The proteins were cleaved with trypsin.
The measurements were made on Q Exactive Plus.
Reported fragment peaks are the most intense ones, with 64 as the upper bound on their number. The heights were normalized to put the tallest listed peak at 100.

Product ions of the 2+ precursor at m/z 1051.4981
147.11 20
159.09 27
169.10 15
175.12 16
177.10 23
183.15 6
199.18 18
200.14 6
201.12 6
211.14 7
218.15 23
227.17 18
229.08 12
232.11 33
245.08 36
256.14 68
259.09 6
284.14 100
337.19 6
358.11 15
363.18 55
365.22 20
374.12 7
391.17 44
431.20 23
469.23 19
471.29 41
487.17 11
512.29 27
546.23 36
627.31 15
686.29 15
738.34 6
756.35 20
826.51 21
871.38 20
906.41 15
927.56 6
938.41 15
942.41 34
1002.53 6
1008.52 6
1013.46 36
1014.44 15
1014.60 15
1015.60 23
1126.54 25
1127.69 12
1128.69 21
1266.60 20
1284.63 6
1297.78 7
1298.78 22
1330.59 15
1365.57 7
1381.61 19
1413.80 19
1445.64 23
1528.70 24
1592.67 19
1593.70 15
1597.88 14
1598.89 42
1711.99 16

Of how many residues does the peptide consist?
Residue count: 18.

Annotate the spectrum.
147.11 is y1 +K, 218.15 is y2 +A, 365.22 is y3 +F, 512.29 is y4 +F, 627.31 is y5 +D, 756.35 is y6 +E, 871.38 is y7 +D, 942.41 is y8 +A, 1013.46 is y9 +A, 1126.54 is y10 +L, 1330.59 is y12 +GM[+15.9949], 1445.64 is y13 +D, 1592.67 is y14 +F, 938.41 is y16++ +PW, 227.17 is b2 +LL, 200.14 is y2-H2O, 201.12 is y2-NH3, 738.34 is y6-H2O, 1266.60 is y12-CH4SO, 1381.61 is y13-CH4SO, 1528.70 is y14-CH4SO, 906.41 is y16-CH4SO++, 199.18 is a2, 431.20 is int. PWF, 546.23 is int. PWFD, 159.09 is immonium W

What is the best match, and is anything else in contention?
{"LLPWFDGM[+15.9949]LAADEDFFAK": "near certain, 99%"}

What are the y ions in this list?
y1, y2, y3, y4, y5, y6, y7, y8, y9, y10, y12, y13, y14 and y16.

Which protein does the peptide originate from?
fructose-bisphosphate aldolase (Fba3, B7G4R3), residues 113 to 130.

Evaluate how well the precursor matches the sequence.
The computed m/z is 1051.5006; the error is therefore -2.4 ppm.